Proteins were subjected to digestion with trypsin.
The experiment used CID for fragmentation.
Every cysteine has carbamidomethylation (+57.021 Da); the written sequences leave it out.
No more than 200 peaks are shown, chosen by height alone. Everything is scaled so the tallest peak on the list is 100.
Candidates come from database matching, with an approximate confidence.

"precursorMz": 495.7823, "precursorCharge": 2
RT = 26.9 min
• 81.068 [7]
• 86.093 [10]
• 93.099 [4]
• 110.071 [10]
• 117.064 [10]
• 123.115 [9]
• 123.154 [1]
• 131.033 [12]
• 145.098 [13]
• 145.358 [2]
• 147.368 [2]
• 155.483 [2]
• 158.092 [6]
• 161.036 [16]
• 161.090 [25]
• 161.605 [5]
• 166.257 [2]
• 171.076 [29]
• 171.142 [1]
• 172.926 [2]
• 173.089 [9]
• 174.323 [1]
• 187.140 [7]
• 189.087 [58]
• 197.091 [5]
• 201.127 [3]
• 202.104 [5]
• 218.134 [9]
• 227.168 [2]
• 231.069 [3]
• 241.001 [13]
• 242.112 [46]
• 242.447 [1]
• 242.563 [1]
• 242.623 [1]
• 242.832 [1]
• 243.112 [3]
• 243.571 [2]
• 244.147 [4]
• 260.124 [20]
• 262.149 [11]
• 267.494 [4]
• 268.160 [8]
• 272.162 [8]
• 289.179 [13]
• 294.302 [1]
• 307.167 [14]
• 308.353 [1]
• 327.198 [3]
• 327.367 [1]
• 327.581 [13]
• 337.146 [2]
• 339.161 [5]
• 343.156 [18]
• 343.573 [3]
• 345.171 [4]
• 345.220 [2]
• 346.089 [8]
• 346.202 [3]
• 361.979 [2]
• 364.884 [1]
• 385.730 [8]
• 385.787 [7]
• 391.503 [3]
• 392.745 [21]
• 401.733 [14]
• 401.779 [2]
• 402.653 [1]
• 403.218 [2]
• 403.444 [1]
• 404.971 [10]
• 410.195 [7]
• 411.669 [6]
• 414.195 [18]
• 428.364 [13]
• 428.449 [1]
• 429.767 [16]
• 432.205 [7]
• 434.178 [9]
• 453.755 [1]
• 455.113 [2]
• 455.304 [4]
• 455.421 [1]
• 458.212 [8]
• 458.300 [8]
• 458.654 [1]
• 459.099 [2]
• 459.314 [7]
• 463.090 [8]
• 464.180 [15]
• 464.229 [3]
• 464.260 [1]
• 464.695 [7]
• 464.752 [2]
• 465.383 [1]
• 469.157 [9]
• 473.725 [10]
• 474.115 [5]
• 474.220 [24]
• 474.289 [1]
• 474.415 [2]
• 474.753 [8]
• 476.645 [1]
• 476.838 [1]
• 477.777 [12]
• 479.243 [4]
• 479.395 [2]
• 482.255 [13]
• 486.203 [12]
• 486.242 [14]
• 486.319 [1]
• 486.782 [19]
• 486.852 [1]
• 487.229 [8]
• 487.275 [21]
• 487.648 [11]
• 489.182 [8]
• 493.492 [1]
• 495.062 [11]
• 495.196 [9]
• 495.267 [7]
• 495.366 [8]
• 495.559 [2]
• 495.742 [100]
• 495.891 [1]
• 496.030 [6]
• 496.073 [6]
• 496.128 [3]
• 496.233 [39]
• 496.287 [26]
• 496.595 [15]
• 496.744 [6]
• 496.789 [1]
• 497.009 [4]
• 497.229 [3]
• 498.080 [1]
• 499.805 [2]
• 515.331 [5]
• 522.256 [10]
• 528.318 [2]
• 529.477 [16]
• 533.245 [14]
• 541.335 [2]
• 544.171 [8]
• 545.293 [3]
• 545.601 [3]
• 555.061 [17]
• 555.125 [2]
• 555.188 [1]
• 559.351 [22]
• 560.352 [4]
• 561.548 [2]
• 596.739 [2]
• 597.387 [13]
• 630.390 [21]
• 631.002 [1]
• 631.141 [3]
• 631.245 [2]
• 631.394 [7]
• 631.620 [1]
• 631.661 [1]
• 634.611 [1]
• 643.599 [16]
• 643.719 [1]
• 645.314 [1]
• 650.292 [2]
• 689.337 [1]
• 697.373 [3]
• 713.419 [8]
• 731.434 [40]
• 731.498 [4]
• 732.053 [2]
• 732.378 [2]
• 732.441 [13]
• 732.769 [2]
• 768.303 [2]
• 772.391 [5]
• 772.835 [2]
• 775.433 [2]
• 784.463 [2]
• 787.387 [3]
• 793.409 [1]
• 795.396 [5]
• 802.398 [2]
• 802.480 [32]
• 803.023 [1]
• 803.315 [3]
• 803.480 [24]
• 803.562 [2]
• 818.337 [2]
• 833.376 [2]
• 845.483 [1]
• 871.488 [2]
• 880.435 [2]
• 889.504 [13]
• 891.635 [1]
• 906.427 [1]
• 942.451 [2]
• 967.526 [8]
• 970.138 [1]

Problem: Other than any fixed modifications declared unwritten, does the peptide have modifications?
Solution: Modifications to report: none.

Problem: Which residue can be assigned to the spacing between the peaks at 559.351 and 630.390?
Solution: The observed gap, 71.039, agrees with the residue mass of alanine (A), 71.037.

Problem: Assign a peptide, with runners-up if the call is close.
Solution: TSATATIVAR
Match confidence: 99%

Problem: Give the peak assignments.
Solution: imm L/I at 86.093 | y1-NH3 at 158.092 | a2 at 161.090 | b2-H2O at 171.076 | b2 at 189.087 | b3-H2O at 242.112 | b3 at 260.124 | b4-H2O at 343.156 | ATAT internal at 345.171 | y3 at 345.220 | y8++ at 401.733 | b5-H2O at 414.195 | b5 at 432.205 | y4 at 458.300 | precursor-H2O++ at 486.782 | precursor-NH3++ at 487.275 | b6 at 533.245 | y5-H2O at 541.335 | y5 at 559.351 | y5 13C at 560.352 | y6 at 630.390 | y7-H2O at 713.419 | y7 at 731.434 | y8-H2O at 784.463 | y8 at 802.480 | y8 13C at 803.480 | y9-H2O at 871.488 | y9 at 889.504

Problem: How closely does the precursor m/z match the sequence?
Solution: The computed m/z is 495.7826; the error is therefore -0.5 ppm.

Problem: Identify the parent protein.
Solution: Class I SAM-dependent methyltransferase (HFX_6393, I3RBA3), residues 177 to 186.